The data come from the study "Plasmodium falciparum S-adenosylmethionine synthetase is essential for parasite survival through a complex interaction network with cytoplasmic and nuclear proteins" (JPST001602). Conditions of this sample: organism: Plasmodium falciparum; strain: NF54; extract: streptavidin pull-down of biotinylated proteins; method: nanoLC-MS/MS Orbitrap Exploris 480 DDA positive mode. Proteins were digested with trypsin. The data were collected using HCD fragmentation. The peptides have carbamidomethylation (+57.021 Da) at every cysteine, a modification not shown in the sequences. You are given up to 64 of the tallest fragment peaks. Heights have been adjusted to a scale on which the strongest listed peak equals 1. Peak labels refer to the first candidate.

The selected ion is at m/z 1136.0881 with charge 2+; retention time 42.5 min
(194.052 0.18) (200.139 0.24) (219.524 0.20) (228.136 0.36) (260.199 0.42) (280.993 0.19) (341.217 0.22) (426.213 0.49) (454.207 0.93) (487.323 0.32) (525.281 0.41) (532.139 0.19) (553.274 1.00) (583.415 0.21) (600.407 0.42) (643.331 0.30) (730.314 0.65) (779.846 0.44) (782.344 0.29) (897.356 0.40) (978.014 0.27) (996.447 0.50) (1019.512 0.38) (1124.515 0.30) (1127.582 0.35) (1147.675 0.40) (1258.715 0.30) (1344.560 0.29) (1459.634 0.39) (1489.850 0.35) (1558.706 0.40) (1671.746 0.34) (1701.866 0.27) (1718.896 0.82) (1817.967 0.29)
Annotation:
internal VQ-CO 200.139
internal VQ 228.136
y2 260.199
internal LLN 341.217
a4 426.213
b4 454.207
y4 487.323
a5 525.281
b5 553.274
y5 600.407
b13²⁺ 730.314
b14²⁺ 779.846
b7 782.344
b8 897.356
y17²⁺ 978.014
b9 996.447
b10 1124.515
p-NH3²⁺ 1127.582
y10 1147.675
y11-NH3 1258.715
b12 1344.560
b13 1459.634
y13 1489.850
b14 1558.706
b15 1671.746
y15-NH3 1701.866
y15 1718.896
y16 1817.967
Interpretation: TNTHVNDDVQGYDVLLNLLK [secure]
Formula: C99H159N27O34
Bond coverage: 13 of 19
Observed mass: 2270.162 Da
Order not shown by the fragments: T1-T3, N6-D7, G11-Y12, N17-L18, L19-K20